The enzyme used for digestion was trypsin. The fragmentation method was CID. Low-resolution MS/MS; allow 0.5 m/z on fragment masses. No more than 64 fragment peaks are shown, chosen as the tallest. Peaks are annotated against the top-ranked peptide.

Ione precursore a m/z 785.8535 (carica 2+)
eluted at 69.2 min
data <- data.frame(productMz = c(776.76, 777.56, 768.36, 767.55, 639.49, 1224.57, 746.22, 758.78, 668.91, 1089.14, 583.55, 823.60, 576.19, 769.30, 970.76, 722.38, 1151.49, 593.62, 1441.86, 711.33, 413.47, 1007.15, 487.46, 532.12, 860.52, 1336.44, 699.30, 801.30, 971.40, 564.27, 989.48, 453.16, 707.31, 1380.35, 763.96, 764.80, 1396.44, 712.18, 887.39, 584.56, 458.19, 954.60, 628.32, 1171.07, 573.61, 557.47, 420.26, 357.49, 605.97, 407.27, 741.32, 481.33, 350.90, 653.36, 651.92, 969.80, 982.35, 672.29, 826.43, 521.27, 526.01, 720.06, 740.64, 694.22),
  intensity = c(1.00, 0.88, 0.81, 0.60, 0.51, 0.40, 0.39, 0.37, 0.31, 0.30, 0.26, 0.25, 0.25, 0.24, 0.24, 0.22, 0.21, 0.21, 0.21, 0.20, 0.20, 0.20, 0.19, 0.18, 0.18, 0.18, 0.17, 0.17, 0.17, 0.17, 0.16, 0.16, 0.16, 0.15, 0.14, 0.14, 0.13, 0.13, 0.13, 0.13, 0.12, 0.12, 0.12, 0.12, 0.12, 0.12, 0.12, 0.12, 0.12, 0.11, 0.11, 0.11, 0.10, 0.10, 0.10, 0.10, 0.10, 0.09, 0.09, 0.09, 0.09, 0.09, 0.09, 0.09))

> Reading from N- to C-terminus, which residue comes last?
R, that is, arginine.

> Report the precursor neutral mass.
Take the m/z, subtract 1.00728, multiply what remains by 2, and you get 1569.692 Da.

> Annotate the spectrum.
y3 +MNR: 420.26
y5 +YY: 746.22
y6 +N: 860.52
y10: 1336.44
y10++: 668.91
b5: 564.27
b6 +F: 711.33
b9 +NYY: 1151.49
b11 +MN: 1396.44
b8-NH3: 971.40
precursor-H2O++: 776.76

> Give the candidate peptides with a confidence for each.
* AYLDTFNYYMNR: 99%

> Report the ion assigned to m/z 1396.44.
Peak at m/z 1396.44, assigned b11: the first 11 residues (AYLDTFNYYMN), charge 1+.

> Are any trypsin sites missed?
It has none.

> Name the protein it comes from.
DUF5722 domain-containing protein (SAMN02745229_03740, A0A1M6EJ03, Butyrivibrio fibrisolvens), residues 369 to 380.

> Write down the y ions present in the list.
y3, y5, y6 and y10.